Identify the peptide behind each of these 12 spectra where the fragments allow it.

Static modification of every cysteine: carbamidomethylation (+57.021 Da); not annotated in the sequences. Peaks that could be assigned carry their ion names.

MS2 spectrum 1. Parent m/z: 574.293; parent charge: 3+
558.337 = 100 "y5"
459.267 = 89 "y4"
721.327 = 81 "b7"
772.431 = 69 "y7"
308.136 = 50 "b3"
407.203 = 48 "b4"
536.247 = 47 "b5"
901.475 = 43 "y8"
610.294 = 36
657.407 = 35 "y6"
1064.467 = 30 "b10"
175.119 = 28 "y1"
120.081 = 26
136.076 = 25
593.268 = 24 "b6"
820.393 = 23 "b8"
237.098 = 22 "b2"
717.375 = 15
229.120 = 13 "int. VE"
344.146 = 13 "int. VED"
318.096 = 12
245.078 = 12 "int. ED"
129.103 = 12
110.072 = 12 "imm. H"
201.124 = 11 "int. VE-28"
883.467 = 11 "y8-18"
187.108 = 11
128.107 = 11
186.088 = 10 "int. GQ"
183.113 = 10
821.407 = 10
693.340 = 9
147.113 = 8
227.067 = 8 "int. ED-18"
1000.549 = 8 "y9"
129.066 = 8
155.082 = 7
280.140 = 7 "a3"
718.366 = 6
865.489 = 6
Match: (+27.99)-AHAVEGQVEDVVGNLR, probability 85% or other, probability 15%
Chemical formula: C72H117N23O26 | Calculated monoisotopic mass: 1719.8540 Da

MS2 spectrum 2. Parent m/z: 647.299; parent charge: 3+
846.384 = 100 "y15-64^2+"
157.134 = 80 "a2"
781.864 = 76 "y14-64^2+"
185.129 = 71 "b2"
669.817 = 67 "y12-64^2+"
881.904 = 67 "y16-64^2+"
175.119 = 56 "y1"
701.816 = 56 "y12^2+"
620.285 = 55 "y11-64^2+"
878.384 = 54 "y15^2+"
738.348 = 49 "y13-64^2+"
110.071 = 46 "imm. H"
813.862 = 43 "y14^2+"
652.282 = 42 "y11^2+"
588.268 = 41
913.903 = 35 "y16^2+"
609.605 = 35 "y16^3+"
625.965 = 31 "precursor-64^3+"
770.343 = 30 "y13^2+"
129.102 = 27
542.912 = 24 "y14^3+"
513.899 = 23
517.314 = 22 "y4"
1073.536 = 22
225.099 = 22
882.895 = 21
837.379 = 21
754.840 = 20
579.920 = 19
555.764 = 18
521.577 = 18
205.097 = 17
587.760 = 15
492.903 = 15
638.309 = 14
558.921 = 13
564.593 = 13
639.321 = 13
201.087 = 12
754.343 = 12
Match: LAESHVESASNM(+15.99)EQLTR with a sodium ion in place of a proton (+21.982 Da); the site is not settled, probability 85% or other, probability 15%

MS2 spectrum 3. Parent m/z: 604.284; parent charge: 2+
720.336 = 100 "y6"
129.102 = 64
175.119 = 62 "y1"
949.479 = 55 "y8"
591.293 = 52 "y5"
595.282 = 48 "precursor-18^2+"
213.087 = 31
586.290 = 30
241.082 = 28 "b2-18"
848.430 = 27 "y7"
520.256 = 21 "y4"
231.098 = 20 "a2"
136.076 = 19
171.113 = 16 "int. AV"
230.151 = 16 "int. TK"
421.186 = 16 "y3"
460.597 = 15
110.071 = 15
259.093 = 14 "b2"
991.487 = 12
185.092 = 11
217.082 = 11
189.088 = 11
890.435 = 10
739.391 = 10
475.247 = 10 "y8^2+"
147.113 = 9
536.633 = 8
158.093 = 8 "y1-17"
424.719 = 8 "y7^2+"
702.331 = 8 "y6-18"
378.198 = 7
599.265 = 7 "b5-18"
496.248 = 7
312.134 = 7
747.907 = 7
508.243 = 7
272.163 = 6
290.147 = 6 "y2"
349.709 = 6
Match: (+42.01)-SETKEAVMDR, probability 90%
Chemical formula: C48H82N14O20S | Calculated monoisotopic mass: 1206.5551 Da

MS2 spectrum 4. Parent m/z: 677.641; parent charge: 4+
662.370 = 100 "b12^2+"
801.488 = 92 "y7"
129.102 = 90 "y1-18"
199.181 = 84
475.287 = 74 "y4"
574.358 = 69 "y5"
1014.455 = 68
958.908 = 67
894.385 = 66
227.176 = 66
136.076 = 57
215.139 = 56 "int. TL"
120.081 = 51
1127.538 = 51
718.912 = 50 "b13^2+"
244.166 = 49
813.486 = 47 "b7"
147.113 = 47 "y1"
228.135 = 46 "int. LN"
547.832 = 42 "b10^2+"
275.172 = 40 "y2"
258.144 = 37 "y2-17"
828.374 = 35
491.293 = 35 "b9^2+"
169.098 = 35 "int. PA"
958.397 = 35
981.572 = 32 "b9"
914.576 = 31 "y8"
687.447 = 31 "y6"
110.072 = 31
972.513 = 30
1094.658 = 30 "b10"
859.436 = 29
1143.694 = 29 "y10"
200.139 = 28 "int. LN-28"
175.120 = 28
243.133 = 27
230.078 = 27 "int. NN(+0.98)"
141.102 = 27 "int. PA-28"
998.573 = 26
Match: KLKQEVSPALNN(+0.98)LQQTLNIVTVQK, probability 60% or KLKQEVSPALN(+0.98)NLQQTLNIVTVQK, probability 35%
Too few site-determining ions to place the modification firmly.

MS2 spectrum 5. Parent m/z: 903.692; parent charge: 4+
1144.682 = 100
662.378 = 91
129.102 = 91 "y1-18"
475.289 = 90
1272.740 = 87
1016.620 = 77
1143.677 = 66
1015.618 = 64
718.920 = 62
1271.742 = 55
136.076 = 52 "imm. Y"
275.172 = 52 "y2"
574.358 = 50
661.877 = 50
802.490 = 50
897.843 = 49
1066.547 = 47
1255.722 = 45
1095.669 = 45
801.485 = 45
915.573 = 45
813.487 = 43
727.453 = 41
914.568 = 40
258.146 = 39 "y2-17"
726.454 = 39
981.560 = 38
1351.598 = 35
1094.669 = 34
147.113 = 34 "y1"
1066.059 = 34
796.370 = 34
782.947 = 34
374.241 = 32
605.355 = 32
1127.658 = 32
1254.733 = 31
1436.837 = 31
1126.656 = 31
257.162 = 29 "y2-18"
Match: KIAASEKFTNFNLFYM(+15.99)DFAFHEIIQEWQK, probability 25% or AHAVEGQVEDVVGNLRQGTVALQEAQDTM(+15.99)QGTSR as its M+1 isotope, probability 10% or other, probability 65%
Another sequence also explains some of the peaks.

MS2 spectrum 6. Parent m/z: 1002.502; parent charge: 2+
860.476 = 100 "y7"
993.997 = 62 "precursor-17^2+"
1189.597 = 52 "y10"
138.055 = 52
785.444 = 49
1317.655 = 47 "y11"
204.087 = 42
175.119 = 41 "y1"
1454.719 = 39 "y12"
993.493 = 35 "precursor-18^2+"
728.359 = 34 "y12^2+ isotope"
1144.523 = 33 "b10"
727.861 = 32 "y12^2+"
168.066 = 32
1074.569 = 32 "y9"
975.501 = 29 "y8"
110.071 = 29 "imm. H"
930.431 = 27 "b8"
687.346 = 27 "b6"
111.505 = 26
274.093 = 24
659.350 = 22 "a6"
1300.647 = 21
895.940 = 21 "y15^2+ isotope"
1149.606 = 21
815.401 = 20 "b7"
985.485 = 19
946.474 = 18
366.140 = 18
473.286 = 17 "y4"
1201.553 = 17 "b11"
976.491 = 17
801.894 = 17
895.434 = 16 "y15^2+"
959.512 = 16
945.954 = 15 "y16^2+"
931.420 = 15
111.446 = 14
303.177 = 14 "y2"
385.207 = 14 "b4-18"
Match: ITSTFHQDVDGW(+15.99)KAVQR, probability 70% or other, probability 30%

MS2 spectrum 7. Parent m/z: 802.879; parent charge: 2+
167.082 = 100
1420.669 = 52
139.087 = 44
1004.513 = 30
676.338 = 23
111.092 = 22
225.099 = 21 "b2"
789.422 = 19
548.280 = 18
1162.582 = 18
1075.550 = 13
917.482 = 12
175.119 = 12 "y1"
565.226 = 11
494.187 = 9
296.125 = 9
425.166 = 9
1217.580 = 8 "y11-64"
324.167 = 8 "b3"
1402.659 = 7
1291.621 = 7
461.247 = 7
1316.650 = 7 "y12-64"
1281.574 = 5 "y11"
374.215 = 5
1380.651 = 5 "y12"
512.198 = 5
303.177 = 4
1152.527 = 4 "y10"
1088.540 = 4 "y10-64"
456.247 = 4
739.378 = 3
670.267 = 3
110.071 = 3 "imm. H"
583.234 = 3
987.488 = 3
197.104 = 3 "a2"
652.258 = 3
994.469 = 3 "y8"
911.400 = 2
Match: SHVESASNM(+15.99)EQLTR, probability 55% or other, probability 45%

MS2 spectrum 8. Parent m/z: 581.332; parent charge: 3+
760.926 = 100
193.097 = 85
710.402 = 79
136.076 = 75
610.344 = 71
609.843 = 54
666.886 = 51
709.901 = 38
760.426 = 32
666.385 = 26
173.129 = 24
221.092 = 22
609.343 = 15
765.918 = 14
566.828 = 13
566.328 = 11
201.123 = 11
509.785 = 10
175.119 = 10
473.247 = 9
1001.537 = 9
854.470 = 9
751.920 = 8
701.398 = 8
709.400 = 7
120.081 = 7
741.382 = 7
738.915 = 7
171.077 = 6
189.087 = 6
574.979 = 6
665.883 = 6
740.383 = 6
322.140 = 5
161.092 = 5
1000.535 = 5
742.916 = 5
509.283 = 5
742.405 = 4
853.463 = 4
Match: unidentified

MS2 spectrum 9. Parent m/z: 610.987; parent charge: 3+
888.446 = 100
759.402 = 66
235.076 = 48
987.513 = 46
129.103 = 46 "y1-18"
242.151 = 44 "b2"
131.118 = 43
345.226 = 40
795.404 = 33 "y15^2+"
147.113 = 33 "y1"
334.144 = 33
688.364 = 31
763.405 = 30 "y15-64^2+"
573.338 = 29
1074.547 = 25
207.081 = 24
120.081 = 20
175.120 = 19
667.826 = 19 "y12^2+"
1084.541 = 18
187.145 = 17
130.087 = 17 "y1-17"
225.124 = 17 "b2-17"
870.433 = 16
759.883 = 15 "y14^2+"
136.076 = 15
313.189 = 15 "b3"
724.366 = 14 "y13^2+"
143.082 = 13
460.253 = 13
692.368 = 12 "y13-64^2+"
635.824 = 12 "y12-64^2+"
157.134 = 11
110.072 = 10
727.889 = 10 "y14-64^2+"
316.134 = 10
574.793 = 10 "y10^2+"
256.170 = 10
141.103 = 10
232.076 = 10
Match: LQAAIADAEQRGEM(+15.99)ALK, probability 90%
Chemical formula: C76H131N23O27S | Calculated monoisotopic mass: 1829.9305 Da

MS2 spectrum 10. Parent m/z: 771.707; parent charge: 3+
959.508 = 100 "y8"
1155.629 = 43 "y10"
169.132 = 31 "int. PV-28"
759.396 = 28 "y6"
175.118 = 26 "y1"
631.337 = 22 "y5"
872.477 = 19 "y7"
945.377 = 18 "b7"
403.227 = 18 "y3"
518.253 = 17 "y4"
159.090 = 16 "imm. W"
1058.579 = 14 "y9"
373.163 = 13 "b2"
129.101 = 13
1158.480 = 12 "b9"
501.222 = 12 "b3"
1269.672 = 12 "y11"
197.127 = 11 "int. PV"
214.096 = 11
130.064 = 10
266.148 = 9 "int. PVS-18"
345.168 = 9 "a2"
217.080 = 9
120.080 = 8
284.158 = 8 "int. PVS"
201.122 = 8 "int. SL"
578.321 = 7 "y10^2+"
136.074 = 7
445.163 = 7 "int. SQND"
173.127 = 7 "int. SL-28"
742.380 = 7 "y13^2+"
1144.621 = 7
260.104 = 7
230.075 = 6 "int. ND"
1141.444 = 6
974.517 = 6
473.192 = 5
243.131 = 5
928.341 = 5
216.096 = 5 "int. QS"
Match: WWQSQNDVNPVSLQLDLDR, probability 90%
Chemical formula: C102H153N29O33 | Calculated monoisotopic mass: 2312.1186 Da

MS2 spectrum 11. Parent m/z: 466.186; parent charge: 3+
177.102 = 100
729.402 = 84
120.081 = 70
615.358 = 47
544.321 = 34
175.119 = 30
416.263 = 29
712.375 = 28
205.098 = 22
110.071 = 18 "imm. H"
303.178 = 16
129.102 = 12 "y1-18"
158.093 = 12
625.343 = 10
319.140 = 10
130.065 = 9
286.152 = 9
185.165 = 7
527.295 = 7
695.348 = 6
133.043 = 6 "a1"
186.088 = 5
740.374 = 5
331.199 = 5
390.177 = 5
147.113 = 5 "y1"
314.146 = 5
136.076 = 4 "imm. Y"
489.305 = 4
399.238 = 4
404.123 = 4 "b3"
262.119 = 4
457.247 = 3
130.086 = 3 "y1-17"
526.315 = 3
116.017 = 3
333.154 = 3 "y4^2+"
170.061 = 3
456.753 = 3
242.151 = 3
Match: CDQCAPYHW(+31.99)K, probability 25% or other, probability 75%

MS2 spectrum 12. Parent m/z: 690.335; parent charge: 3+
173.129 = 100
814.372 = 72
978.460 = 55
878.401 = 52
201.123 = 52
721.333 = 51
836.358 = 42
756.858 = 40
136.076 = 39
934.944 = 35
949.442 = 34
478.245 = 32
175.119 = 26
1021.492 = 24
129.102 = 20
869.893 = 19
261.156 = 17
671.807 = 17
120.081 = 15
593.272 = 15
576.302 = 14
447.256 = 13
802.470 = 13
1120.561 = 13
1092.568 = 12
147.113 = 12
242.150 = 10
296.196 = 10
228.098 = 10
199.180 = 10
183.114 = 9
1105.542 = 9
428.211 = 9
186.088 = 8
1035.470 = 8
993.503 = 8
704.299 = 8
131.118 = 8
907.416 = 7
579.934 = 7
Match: no confident match

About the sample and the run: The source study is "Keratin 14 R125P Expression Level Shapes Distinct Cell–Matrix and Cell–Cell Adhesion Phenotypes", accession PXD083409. The sample comes from Homo sapiens. Proteins were cut into peptides with trypsin. Acquired on Q Exactive HF.